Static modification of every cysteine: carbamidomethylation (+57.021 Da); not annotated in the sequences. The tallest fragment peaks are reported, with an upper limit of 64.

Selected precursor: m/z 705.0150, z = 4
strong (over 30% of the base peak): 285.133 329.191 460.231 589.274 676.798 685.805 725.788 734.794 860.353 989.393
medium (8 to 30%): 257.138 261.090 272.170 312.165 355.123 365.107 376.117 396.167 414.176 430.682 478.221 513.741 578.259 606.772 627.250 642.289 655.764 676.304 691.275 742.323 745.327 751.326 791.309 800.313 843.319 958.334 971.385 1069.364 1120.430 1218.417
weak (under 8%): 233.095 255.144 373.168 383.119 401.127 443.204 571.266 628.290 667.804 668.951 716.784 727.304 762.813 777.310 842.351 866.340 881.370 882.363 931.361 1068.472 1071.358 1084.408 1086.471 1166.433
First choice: HFES[+79.9663]TGRASAEGASMMEDS[+79.9663]SEMGPR
How sure: 45%
Not ruled out: HFESTGRAS[+79.9663]AEGASMMEDS[+79.9663]SEMGPR [40%]; HFEST[+79.9663]GRASAEGASMMEDS[+79.9663]SEMGPR [10%]
Too few site-determining ions to place the modification firmly.
Marked peaks for the first candidate: 272.17: y2, 329.19: y3, 460.23: y4, 589.27: y5, 676.30: y6, 958.33: y8, 1218.42: y10, 285.13: b2, 414.18: b3, 627.25: b11++, 655.76: b12++, 691.28: b13++, 734.79: b14++, 800.31: b15++, 1071.36: b19++, 255.14: y2-NH3, 312.17: y3-NH3, 443.20: y4-NH3, 571.27: y5-H2O, 745.33: y7-H3PO4, 373.17: y7-H3PO4++, 860.35: y8-H3PO4, 430.68: y8-H3PO4++, 989.39: y9-H3PO4, 1069.36: y9-H2O, 1120.43: y10-H3PO4, 396.17: b3-H2O, 478.22: b9-H3PO4++, 513.74: b10-H3PO4++, 578.26: b11-H3PO4++, 606.77: b12-H3PO4++, 642.29: b13-H3PO4++, 685.81: b14-H3PO4++, 725.79: b14-H2O++, 751.33: b15-H3PO4++, 791.31: b15-H2O++, 881.37: b17-H3PO4++, 257.14: a2, 233.10: internal ME-CO, 261.09: internal ME, 376.12: internal MED

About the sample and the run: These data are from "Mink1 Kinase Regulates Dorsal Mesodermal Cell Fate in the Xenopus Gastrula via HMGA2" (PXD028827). The sample was prepared from Xenopus tropicalis. Conditions of this sample: material: whole embryo lysate, soluble fraction; genotype: mink1 crispant; treatment: Cas9 with mink1 sgRNA injection; time: stage 10. Spectra from LTQ Orbitrap Elite.